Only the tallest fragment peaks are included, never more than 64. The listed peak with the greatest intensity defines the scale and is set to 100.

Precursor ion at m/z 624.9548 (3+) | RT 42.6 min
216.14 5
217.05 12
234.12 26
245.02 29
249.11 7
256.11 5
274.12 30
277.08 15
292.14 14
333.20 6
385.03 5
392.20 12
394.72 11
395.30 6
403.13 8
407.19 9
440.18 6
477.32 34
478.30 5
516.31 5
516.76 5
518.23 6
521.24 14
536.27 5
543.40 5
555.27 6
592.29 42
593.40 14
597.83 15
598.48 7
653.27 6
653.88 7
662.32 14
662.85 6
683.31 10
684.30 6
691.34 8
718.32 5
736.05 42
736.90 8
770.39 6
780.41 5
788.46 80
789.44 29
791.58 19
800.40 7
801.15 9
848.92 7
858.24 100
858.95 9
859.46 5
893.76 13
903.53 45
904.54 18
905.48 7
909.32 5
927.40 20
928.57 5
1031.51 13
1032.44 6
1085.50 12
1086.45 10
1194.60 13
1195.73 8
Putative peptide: SADEFEYKDPVDGSVSK
Chance of being right: 0.99
Modified residues: none
Monoisotopic mass: 1871.8425 Da
Measured neutral mass: 1871.843 Da
Peptide ends: one end was not made by the enzyme
Peaks accounted for: 216.14: y2-H2O+ | 217.05: y2-NH3+ | 234.12: y2+ | 256.11: b3-H2O+ | 274.12: b3+ | 333.20: y3+ | 394.72: y8++ | 403.13: b4+ | 477.32: y5+ | 478.30: y5+ iso1 | 516.31: y10++ | 543.40: b9++ | 592.29: y6+ | 593.40: y6+ iso1 | 597.83: y11++ | 662.32: y12++ | 691.34: y7+ | 718.32: b13-H2O++ | 736.05: y13++ | 770.39: y8-H2O+ | 788.46: y8+ | 789.44: y8+ iso1 | 791.58: y14-H2O++ | 800.40: y14++ | 848.92: y15-H2O++ | 858.24: y15++ | 893.76: y16++ | 903.53: y9+ | 904.54: y9+ iso1 | 1031.51: y10+ | 1032.44: y10+ iso1 | 1085.50: b9+ | 1086.45: b9+ iso1 | 1194.60: y11+ | 1195.73: y11+ iso1

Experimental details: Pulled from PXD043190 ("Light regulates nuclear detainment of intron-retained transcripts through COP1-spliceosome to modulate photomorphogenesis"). Sample species: Arabidopsis thaliana. The sample: genotype: DCS6 overexpression (YFP tag); treatment: immunoprecipitation bait DCS6 (YFP tag). The protease here was trypsin. Run on Orbitrap Fusion, fragmented with HCD. The fragment scans are low resolution (about ±0.5 m/z).